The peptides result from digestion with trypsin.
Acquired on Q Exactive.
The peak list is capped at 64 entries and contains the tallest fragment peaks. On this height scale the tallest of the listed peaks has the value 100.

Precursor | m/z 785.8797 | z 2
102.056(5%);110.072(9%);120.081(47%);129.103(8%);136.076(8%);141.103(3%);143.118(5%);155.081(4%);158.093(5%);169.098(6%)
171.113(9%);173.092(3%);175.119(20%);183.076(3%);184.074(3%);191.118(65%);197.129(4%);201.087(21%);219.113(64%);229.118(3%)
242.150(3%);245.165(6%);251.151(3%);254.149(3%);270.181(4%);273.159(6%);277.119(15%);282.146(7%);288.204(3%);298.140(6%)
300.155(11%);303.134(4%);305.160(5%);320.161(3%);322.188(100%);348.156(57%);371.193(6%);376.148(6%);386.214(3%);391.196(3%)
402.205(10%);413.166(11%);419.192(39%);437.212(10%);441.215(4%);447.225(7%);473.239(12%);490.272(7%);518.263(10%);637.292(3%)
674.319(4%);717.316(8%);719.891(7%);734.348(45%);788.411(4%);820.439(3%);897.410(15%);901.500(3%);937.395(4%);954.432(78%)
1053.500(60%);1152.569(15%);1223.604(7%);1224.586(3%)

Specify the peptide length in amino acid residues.
It has 14 residues.

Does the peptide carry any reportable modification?
No modification to report.

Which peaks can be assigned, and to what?
y1 175.119
y2 322.188
y3 437.212
y5 637.292
y6 734.348
y7 897.410
y8 954.432
y9 1053.500
y10 1152.569
y11 1223.604
b2 219.113
b3 348.156
b4 419.192
b5 518.263
y1-NH3 158.093
y2-NH3 305.160
y6-NH3 717.316
a2 191.118
a3 320.161
a4 391.196
int(PA-CO) 141.103
int(AV-CO) 143.118
int(PA) 169.098
int(AV) 171.113
int(EA-CO) 173.092
int(EA-H2O) 183.076
int(EA) 201.087
int(AVV) 270.181
int(FE) 277.119
int(EAV-H2O) 282.146
int(PAE) 298.140
int(EAV) 300.155
int(PAED) 413.166
int(FEAV) 447.225
immonium E 102.056
immonium F 120.081
immonium Y 136.076

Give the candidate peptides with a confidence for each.
* AFEAVVGYPAEDFR, very strong

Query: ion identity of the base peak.
Peak m/z 322.188 -> y2: the last 2 residues (FR), charge 1+.

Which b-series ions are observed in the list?
b2, b3, b4 and b5.